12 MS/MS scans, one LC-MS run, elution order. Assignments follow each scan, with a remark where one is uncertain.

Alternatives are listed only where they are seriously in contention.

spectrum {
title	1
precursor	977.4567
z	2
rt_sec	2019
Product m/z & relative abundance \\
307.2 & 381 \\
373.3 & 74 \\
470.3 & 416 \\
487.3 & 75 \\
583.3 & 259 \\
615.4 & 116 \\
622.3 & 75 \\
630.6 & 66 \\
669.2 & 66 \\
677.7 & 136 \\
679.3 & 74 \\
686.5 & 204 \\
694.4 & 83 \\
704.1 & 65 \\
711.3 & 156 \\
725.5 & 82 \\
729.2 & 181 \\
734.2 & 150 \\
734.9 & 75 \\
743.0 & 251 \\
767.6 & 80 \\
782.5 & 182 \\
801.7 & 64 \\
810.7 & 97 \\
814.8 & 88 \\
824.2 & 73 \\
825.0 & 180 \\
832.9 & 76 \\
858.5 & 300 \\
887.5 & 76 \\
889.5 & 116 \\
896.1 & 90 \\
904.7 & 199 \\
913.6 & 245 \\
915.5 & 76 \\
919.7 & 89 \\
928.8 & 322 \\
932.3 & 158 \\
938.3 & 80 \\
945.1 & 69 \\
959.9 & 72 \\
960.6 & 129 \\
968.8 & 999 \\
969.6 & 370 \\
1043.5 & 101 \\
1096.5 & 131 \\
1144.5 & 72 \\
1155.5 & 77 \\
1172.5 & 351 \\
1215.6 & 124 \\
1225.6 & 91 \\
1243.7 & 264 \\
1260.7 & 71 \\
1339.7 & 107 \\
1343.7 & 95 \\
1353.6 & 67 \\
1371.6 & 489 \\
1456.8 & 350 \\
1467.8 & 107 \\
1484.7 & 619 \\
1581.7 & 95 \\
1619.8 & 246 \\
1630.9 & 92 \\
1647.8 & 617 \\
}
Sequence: RSENKNEGQEAQLYC[+57.0215]K (very strong, 99%)
Mods: carbamidomethylation on C15; Monoisotopic mass: 1952.9010 Da; Error: -1.1 ppm; Matched intensity: 70%; Backbone bonds with an ion: 13 of 15; Order not shown by the fragments: R1-E3
What each peak is: y2 = 307.2 | b3 = 373.3 | y3 = 470.3 | b4 = 487.3 | y4 = 583.3 | b5 = 615.4 | b11²⁺ = 622.3 | b12²⁺ = 686.5 | y5-NH3 = 694.4 | y5 or b6-H2O = 711.3 | y12-H2O²⁺ = 725.5 | b13²⁺ = 743.0 | y6 or y13-H2O²⁺ = 782.5 | b7 = 858.5 | a8 = 887.5 | b15²⁺ = 904.7 | b8 = 915.5 | p-H2O²⁺ = 968.8 | b9 = 1043.5 | y9 = 1096.5 | b10-NH3 = 1155.5 | b10 = 1172.5 | a11 = 1215.6 | y10 = 1225.6 | b11 = 1243.7 | y11 = 1339.7 | b12-H2O = 1353.6 | b12 = 1371.6 | a13 = 1456.8 | y12 = 1467.8 | b13 = 1484.7 | y13 = 1581.7 | a14 = 1619.8 | b14-NH3 = 1630.9 | b14 = 1647.8

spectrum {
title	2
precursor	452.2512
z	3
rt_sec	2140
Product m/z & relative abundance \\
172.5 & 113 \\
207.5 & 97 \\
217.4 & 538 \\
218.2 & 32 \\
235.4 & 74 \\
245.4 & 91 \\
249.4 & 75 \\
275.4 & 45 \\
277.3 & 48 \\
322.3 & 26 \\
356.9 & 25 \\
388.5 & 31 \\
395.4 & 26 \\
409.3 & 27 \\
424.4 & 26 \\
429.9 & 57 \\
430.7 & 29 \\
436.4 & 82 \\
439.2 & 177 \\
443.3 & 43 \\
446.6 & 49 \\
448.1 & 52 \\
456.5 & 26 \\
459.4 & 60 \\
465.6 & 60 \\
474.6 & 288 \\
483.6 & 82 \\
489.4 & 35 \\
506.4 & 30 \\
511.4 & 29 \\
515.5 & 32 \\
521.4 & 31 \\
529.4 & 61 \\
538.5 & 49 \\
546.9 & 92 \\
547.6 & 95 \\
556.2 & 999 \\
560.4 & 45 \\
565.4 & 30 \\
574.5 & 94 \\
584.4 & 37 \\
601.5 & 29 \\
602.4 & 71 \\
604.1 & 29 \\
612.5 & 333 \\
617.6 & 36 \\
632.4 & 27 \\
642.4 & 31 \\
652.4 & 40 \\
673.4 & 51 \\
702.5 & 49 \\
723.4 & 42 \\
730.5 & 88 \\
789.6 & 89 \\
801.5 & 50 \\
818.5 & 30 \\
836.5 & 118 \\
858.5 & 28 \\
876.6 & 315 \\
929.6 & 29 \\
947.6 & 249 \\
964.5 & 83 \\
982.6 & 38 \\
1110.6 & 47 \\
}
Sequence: MIYASSKDALKK (weak, 50%) or MIYASSKDAIKK (weak, 50%)
Mass alone cannot separate the I and L versions.
What each peak is, taking the likeliest candidate: a2 = 217.4 | b2 = 245.4 | y2 = 275.4 | y3 = 388.5 | y7²⁺ = 395.4 | y8²⁺ = 439.2 | y4 = 459.4 | y9²⁺ = 474.6 | y10-H2O²⁺ = 546.9 | y10²⁺ = 556.2 | y5 = 574.5 | y11²⁺ = 612.5 | y6 = 702.5 | y7 = 789.6 | y8-H2O = 858.5 | y8 = 876.6 | y9-H2O = 929.6 | y9 = 947.6 | y10 = 1110.6

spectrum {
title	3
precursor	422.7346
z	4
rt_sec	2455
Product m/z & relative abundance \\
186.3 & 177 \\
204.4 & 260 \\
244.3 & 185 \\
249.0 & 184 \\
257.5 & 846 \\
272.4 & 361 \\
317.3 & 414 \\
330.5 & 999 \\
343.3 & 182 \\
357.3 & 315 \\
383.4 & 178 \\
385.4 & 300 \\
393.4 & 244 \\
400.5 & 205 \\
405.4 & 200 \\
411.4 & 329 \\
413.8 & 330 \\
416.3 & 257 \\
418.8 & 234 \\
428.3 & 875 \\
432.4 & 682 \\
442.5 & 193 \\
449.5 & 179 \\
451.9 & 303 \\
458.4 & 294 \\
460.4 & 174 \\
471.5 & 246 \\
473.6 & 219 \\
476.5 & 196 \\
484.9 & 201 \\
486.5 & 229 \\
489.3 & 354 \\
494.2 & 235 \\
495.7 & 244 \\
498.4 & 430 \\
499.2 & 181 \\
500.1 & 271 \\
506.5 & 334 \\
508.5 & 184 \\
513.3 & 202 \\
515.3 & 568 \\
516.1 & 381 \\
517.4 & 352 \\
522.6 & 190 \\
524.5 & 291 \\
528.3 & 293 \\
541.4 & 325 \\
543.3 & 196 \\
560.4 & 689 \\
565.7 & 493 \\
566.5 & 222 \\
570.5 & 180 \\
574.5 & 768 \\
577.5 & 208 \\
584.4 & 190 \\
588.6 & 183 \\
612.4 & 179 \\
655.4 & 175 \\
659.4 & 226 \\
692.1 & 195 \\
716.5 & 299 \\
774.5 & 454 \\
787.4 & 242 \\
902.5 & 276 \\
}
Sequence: RVSSPMDEVLASLKR (very weak, 25%)
What each peak is: b3 = 343.3 | y3 = 416.3 | y12³⁺ or y8-H2O²⁺ = 449.5 | b8²⁺ = 451.9 | y8²⁺ = 458.4 | y5 = 574.5 | b11-H2O²⁺ = 584.4 | b8 = 902.5

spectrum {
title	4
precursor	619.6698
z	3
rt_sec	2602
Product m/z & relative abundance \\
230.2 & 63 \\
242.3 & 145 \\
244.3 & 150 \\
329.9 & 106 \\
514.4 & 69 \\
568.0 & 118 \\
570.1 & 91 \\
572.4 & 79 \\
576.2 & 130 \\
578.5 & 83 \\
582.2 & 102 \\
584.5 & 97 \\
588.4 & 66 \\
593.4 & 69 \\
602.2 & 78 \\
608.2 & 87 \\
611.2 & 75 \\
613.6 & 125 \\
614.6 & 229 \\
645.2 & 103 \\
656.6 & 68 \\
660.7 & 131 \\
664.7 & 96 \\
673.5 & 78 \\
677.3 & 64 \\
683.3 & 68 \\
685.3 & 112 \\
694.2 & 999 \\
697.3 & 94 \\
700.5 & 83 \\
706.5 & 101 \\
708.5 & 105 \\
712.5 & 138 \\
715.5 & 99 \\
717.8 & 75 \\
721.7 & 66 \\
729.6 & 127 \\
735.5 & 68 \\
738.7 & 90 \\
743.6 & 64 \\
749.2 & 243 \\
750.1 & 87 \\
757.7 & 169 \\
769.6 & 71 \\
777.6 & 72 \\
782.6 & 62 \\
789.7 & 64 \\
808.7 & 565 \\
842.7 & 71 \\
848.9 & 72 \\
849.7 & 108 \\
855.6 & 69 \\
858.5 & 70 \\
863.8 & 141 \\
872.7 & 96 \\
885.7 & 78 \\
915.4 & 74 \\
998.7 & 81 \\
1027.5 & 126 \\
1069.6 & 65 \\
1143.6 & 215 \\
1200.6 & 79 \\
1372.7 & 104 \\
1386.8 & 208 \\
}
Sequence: IQTQPGYANTLRQAAPK (very strong, 99%)
Mods: none; Monoisotopic mass: 1855.9904 Da; Error: -1.5 ppm; Matched intensity: 32%; Backbone bonds with an ion: 7 of 16; Order not shown by the fragments: T3-Q4, P5-Y7, N9-R12, Q13-A15, P16-K17
What each peak is: b2 = 242.3 | y2 = 244.3 | y5 = 514.4 | y16³⁺ = 582.2 | y13²⁺ = 694.2 | y15²⁺ = 808.7 | y16²⁺ = 872.7 | y9 = 998.7 | y10 = 1069.6 | y13 = 1386.8

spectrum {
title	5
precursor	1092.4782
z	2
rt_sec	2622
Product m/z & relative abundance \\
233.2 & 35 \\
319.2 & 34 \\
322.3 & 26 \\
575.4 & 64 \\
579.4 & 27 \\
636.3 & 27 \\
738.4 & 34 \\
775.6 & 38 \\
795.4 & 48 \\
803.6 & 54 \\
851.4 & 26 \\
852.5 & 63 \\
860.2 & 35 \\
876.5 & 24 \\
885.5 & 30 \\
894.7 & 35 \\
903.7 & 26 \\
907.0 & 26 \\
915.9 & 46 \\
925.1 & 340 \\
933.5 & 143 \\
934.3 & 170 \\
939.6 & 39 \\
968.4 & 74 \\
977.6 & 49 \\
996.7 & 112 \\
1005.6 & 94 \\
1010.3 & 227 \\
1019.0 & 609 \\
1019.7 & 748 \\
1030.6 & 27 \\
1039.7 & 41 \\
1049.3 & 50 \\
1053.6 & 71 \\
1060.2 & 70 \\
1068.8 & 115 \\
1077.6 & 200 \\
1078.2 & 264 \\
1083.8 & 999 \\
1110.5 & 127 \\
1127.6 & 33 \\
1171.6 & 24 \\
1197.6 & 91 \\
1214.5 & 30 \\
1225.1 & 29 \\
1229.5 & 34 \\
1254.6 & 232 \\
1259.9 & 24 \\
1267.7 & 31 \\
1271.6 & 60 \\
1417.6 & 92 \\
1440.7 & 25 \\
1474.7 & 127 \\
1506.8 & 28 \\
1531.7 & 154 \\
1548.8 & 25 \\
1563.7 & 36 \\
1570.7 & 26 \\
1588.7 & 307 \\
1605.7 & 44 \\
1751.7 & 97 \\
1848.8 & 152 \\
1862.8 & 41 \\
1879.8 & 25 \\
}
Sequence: SSGSPYGGGYGSGGGSGGYGGRRF (strong, 90%)
Mods: none; Monoisotopic mass: 2182.9417 Da; Error: +0.1 ppm; Matched intensity: 52%; Backbone bonds with an ion: 10 of 23; Order not shown by the fragments: G3-S4, P5-Y6, G8-Y10, G15-R22
What each peak is: b4 = 319.2 | y2 = 322.3 | y5-NH3 = 575.4 | b6 = 579.4 | b7 = 636.3 | y6-NH3 = 738.4 | y7-NH3 = 795.4 | y18²⁺ = 803.6 | y8-H2O = 851.4 | y8-NH3 = 852.5 | y20²⁺ = 933.5 | y22-H2O²⁺ or y10-NH3 = 996.7 | y22²⁺ = 1005.6 | b23²⁺ = 1010.3 | y11-NH3 = 1053.6 | p-H2O²⁺ = 1083.8 | y12-NH3 = 1110.5 | y12 = 1127.6 | b14 = 1171.6 | y13-NH3 = 1197.6 | y13 = 1214.5 | y14-NH3 = 1254.6 | y14 = 1271.6 | y15-NH3 = 1417.6 | y16-NH3 = 1474.7 | y17-NH3 = 1531.7 | y17 = 1548.8 | y18-NH3 = 1588.7 | y18 = 1605.7 | y19-NH3 = 1751.7 | y20-NH3 = 1848.8 | b22 = 1862.8

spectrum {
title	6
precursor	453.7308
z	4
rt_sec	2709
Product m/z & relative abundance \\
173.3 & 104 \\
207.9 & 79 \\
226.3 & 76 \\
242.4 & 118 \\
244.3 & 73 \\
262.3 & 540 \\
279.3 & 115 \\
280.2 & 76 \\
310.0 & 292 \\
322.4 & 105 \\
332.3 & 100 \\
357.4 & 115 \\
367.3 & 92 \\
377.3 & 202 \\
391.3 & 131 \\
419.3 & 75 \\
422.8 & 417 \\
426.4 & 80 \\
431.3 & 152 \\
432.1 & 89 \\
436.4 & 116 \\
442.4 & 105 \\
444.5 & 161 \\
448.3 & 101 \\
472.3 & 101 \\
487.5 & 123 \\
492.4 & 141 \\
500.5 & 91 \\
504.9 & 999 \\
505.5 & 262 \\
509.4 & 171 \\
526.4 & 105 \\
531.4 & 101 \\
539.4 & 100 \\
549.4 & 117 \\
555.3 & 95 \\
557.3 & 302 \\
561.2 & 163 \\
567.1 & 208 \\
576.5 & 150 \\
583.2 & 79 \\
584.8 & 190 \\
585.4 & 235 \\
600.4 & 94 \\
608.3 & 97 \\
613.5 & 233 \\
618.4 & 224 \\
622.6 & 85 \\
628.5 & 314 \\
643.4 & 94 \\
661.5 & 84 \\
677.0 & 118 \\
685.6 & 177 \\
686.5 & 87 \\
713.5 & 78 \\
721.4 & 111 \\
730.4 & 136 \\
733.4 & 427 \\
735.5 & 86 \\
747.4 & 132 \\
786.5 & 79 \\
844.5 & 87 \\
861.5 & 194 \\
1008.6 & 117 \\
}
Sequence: LKTVDSC[+57.0215]FQDLKDSR (very strong, 99%)
Mods: carbamidomethylation on C7; Monoisotopic mass: 1810.8883 Da; Error: +3.2 ppm; Matched intensity: 46%; Backbone bonds with an ion: 11 of 14; Order not shown by the fragments: L1-K2, L11-K12, S14-R15
What each peak is: b2 = 242.4 | y2 = 262.3 | b5²⁺ = 279.3 | y5²⁺ = 310.0 | y6²⁺ = 367.3 | y3 = 377.3 | y10³⁺ = 419.3 | y7²⁺ = 431.3 | b4 = 442.4 | y8²⁺ = 504.9 | b5-H2O = 539.4 | b5 = 557.3 | y9²⁺ = 584.8 | y5-H2O = 600.4 | y5 = 618.4 | y10²⁺ = 628.5 | y6 = 733.4 | y12²⁺ = 735.5 | y7 = 861.5 | y8 = 1008.6

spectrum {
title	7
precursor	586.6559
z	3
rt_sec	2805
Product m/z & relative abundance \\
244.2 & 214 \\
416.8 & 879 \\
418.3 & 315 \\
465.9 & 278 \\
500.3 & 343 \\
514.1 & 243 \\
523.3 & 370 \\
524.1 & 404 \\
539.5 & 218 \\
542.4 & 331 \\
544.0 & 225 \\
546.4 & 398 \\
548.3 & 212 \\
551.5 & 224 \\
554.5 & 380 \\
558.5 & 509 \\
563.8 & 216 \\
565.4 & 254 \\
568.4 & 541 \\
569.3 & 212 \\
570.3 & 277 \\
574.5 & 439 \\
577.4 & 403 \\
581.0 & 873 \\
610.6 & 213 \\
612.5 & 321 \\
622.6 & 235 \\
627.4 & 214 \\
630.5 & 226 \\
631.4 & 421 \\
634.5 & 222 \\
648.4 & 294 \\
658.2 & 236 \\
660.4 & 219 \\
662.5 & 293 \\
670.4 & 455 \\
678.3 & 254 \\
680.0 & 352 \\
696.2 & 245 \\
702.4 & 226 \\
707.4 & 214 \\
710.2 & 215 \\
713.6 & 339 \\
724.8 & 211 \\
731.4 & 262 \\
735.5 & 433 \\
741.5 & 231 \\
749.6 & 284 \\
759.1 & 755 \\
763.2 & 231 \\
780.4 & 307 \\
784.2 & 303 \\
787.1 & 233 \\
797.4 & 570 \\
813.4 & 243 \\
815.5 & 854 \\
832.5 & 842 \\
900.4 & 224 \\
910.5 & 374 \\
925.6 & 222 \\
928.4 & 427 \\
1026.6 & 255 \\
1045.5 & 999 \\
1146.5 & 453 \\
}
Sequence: KLGTVITPDTWKDGAR (very strong, 99%)
Mods: none; Monoisotopic mass: 1756.9472 Da; Error: -0.7 ppm; Matched intensity: 32%; Backbone bonds with an ion: 10 of 15; Order not shown by the fragments: G3-T4, P8-D9, D13-R16
What each peak is: y4 = 418.3 | y8-H2O²⁺ = 465.9 | b10²⁺ = 514.1 | y9²⁺ = 523.3 | y5 = 546.4 | p-H2O³⁺ = 581.0 | b6 = 612.5 | y11²⁺ = 630.5 | y12²⁺ = 680.0 | b7 = 713.6 | y14²⁺ = 759.1 | y15²⁺ = 815.5 | b9 = 925.6 | b10 = 1026.6 | y9 = 1045.5 | y10 = 1146.5

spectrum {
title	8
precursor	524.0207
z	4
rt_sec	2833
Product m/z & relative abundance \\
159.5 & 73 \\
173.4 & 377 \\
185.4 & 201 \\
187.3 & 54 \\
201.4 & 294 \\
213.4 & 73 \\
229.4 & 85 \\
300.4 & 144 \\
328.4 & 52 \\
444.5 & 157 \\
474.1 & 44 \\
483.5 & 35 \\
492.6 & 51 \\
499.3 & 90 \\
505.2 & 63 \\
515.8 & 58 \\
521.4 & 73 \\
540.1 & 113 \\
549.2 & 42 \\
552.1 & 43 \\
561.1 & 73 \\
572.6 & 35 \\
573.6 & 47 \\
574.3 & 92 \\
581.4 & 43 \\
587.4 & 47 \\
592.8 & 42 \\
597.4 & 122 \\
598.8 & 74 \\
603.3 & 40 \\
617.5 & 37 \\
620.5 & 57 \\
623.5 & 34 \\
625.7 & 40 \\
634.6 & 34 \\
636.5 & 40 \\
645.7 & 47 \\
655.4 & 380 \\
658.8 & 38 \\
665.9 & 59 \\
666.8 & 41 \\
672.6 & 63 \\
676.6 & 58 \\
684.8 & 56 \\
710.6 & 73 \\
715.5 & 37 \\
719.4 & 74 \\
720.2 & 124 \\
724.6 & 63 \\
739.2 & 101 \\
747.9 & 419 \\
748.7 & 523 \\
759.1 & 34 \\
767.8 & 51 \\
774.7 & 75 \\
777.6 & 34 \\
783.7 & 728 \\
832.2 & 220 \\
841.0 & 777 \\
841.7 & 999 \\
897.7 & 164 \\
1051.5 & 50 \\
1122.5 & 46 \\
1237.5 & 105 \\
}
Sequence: SLVIDAGEDDLGRGNHPLSK (very strong, 99%)
Mods: none; Monoisotopic mass: 2092.0549 Da; Error: -0.6 ppm; Matched intensity: 44%; Backbone bonds with an ion: 9 of 19; Order not shown by the fragments: S1-L2, G7-D9, G12-H16, P17-K20
What each peak is: a2 = 173.4 | b2 = 201.4 | b3 = 300.4 | y4 = 444.5 | y9²⁺ = 483.5 | y14³⁺ or b10-H2O²⁺ = 499.3 | y10²⁺ = 540.1 | y11²⁺ = 597.4 | y14-H2O²⁺ = 739.2 | y14²⁺ = 747.9 | y15²⁺ = 783.7 | y16-H2O²⁺ = 832.2 | y16²⁺ = 841.0 | y17²⁺ = 897.7

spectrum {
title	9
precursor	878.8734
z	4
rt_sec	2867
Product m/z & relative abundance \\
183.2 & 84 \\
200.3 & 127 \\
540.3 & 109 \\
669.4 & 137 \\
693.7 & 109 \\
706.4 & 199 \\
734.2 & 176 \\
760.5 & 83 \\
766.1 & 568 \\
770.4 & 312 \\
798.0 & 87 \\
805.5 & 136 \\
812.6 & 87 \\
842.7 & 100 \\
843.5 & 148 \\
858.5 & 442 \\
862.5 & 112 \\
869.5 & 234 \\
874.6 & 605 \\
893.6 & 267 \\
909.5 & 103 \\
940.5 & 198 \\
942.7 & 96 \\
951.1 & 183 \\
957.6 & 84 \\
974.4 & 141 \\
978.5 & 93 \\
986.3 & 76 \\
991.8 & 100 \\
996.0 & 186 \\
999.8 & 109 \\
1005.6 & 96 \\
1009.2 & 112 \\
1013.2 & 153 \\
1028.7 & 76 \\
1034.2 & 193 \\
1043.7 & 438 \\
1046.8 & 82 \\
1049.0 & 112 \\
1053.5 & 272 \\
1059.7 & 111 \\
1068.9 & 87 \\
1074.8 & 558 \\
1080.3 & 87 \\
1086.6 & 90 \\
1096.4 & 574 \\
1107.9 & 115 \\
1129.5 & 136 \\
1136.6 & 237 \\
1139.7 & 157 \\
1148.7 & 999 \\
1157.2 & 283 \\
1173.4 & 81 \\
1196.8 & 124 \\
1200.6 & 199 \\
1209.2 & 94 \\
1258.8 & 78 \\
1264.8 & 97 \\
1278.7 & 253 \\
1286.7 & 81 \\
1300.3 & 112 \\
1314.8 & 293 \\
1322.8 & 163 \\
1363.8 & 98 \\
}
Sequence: QVGQDGC[+57.0215]GYFEDRRPSANC[+57.0215]DPYAVTEAM[+15.9949]M[+15.9949]R (strong, 90%)
Mods: carbamidomethylation on C7, carbamidomethylation on C19, oxidation on M28 and oxidation on M29; Monoisotopic mass: 3511.4650 Da; Error: -0.1 ppm; Matched intensity: 24%; Backbone bonds with an ion: 8 of 29; Order not shown by the fragments: Q1-D5, G6-E11, D12-D20, P21-Y22, A27-R30
What each peak is: a2 = 200.3 | y4 = 540.3 | y5 = 669.4 | y6 = 770.4 | b22³⁺ = 858.5 | y7 = 869.5 | y8 = 940.5 | y25³⁺ = 996.0 | y26-NH3³⁺ = 1028.7 | y9-NH3 = 1086.6 | y19²⁺ = 1136.6 | b20²⁺ = 1157.2 | b21-H2O²⁺ = 1196.8 | y10 = 1200.6 | b23²⁺ = 1322.8

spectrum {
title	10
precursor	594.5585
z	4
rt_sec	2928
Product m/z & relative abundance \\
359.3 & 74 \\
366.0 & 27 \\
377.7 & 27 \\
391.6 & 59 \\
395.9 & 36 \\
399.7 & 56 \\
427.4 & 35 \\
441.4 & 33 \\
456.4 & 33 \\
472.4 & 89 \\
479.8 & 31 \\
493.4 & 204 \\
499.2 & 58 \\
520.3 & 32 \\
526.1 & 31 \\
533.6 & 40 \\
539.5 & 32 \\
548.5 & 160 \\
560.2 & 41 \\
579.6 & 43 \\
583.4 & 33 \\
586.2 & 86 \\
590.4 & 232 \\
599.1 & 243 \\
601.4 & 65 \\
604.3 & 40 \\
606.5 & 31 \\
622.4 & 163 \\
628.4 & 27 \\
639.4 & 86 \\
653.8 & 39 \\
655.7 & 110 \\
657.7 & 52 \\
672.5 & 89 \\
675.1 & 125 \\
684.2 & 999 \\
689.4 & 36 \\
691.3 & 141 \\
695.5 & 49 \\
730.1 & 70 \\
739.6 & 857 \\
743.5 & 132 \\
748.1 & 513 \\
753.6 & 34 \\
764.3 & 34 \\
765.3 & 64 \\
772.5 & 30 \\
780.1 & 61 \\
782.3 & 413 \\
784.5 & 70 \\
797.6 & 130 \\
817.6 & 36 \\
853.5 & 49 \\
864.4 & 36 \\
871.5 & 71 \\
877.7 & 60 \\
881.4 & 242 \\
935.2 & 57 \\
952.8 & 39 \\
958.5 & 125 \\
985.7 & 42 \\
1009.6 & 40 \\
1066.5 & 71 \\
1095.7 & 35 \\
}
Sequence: KYNTDC[+57.0215]VQGLTHSKAAEILAR (very strong, 99%)
Mods: carbamidomethylation on C6; Monoisotopic mass: 2374.2063 Da; Error: -0.6 ppm; Matched intensity: 59%; Backbone bonds with an ion: 16 of 20; Order not shown by the fragments: K1-N3, L19-R21
What each peak is: y3 = 359.3 | y4 = 472.4 | y10²⁺ = 548.5 | y5-H2O = 583.4 | y11²⁺ = 599.1 | y5 = 601.4 | b5-H2O = 604.3 | b5 = 622.4 | y12²⁺ = 655.7 | y6 = 672.5 | y13-H2O²⁺ = 675.1 | y13²⁺ = 684.2 | y7 = 743.5 | y14²⁺ = 748.1 | b6-H2O = 764.3 | b6-NH3 = 765.3 | b6 = 782.3 | y15²⁺ = 797.6 | y8 = 871.5 | y16²⁺ = 877.7 | b7 = 881.4 | y17²⁺ = 935.2 | y9 = 958.5 | y18²⁺ = 985.7 | b9 = 1066.5 | y10 = 1095.7

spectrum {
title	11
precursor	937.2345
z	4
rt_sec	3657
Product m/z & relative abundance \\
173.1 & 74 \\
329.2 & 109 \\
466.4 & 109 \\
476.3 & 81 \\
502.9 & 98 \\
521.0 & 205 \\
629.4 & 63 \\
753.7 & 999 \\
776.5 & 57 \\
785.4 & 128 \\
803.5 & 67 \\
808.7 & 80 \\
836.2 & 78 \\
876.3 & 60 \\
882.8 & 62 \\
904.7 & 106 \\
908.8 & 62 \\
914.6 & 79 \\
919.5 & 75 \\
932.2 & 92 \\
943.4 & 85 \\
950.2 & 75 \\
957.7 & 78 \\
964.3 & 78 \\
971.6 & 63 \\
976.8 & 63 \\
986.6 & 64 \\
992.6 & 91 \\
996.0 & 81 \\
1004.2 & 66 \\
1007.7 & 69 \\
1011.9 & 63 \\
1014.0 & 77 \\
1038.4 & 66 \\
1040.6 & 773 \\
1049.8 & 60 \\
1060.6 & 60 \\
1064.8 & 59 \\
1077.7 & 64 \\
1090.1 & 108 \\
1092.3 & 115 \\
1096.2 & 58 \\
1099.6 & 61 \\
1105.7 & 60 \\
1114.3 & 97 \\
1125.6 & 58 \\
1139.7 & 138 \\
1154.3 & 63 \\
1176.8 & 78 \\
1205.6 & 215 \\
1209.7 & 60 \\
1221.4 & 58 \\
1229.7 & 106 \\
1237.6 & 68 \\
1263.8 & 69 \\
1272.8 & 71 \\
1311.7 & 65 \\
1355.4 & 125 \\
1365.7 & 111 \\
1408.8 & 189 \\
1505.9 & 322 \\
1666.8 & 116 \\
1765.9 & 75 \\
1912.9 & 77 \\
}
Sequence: SIQFVDWC[+57.0215]PTGFKVGINYQPPTAVPGGDLAKVQR (strong, 90%)
Mods: carbamidomethylation on C8; Monoisotopic mass: 3744.9086 Da; Error: +0.1 ppm; Matched intensity: 44%; Backbone bonds with an ion: 9 of 33; Order not shown by the fragments: S1-Q3, V5-W7, C8-Q19, T22-A23, G26-R34
What each peak is: a2 = 173.1 | b3 = 329.2 | b4 = 476.3 | y10²⁺ = 521.0 | y15²⁺ = 753.7 | b7 = 876.3 | y9 = 943.4 | y27³⁺ = 957.7 | y10 = 1040.6 | y11 = 1139.7 | y13 = 1311.7 | y14 = 1408.8 | y15 = 1505.9

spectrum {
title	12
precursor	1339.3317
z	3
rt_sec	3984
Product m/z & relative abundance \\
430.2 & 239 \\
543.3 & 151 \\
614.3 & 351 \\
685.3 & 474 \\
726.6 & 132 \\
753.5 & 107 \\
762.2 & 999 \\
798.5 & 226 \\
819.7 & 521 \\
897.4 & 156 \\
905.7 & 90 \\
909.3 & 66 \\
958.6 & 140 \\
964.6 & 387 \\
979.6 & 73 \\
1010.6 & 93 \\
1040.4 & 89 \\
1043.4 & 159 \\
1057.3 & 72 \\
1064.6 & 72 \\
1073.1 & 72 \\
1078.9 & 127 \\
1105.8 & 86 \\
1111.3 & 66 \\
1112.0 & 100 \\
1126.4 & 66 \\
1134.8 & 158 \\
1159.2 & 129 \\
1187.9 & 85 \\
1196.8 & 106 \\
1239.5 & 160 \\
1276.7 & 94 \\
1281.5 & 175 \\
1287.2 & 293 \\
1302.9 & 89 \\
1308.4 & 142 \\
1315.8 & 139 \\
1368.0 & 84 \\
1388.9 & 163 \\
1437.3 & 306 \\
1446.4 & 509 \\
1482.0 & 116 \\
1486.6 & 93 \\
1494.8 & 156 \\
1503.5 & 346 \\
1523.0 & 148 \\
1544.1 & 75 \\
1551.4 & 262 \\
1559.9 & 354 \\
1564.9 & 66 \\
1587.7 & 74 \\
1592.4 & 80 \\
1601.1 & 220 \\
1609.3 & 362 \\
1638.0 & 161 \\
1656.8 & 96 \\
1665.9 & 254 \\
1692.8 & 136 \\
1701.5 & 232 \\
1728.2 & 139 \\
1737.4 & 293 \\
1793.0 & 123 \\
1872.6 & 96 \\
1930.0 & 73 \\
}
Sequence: ADEEIAALVVDNGSGMC[+57.0215]KAGFAGDDAPRAVFPSIVGRPR (strong, 90%)
Mods: carbamidomethylation on C17; Monoisotopic mass: 4014.9680 Da; Error: +1.3 ppm; Matched intensity: 33%; Backbone bonds with an ion: 11 of 38; Order not shown by the fragments: D2-V10, G13-K18, G20-A22, G23-D24, P27-P38
What each peak is: y13²⁺ = 726.6 | y22³⁺ or y14²⁺ = 762.2 | y15²⁺ = 819.7 | y17²⁺ = 905.7 | y28³⁺ = 964.6 | y9-H2O = 1010.6 | y20²⁺ = 1043.4 | y21²⁺ = 1078.9 | b11 = 1126.4 | b38³⁺ = 1281.5 | y38³⁺ = 1315.8 | y27²⁺ = 1388.9 | y29²⁺ = 1503.5 | y14 = 1523.0 | y15 = 1638.0 | y17-NH3 = 1793.0

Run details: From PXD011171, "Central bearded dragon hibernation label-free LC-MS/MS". The biological source of the sample is Pogona vitticeps. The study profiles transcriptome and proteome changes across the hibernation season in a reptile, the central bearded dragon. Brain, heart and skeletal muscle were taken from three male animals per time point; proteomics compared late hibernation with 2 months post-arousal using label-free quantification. The proteins had been digested by trypsin. Data acquired on Orbitrap Fusion Lumos. Fragment tolerance: 0.5 m/z.